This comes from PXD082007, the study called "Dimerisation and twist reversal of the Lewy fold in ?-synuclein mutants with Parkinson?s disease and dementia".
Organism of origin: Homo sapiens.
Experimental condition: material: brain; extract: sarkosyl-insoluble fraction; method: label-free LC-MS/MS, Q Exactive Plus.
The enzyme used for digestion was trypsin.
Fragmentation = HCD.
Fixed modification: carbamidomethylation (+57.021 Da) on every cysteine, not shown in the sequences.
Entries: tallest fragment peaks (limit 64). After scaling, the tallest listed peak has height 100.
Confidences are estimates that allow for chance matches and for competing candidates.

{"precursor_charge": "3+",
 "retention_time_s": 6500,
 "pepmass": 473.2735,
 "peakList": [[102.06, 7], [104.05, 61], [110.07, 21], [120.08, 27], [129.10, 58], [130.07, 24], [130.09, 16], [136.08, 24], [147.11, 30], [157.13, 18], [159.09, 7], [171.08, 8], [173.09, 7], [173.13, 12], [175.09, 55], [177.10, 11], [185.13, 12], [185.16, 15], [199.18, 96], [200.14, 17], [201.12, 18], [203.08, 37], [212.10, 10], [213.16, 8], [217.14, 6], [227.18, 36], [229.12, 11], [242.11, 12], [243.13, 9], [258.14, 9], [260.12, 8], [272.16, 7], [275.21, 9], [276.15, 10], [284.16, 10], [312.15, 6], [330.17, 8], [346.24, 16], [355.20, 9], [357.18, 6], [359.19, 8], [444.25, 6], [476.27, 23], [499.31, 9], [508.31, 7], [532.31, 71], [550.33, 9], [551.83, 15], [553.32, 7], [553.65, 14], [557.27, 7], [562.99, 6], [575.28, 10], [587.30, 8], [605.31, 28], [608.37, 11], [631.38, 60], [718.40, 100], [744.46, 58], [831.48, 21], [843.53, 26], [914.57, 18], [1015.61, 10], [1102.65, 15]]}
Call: MALSTAVLVGEAKK [99%]
Calculated mass: 1416.8010 Da; Bonds covered: 11 of 13; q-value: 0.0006; Organism: Homo sapiens; Precursor neutral mass: 1416.799 Da; Residues the ladder does not order: M1-A2, G10-E11
Peak annotations: 532.31 = y5, 104.05 = immonium M, 631.38 = y6, 744.46 = y7, 129.10 = y1-H2O, 175.09 = a2, 203.08 = b2, 147.11 = y1, 843.53 = y8, 914.57 = y9, 157.13 = int AL-CO, 201.12 = int LS, 200.14 = int AK, 130.09 = y1-NH3, 346.24 = y3, 1102.65 = y11, 551.83 = y11++, 185.16 = int VL-CO, 185.13 = int AL, 173.13 = int LS-CO, 242.11 = int STA-H2O, 608.37 = y12++, 575.28 = b6, 1015.61 = y10, 275.21 = y2, 258.14 = y5-NH3++, 499.31 = y10-H2O++, 359.19 = int STAV, 213.16 = int VL, 260.12 = int STA, 508.31 = y10++, 102.06 = immonium E, 557.27 = b6-H2O, 272.16 = int ALS, 173.09 = int TA, 357.18 = int VGEA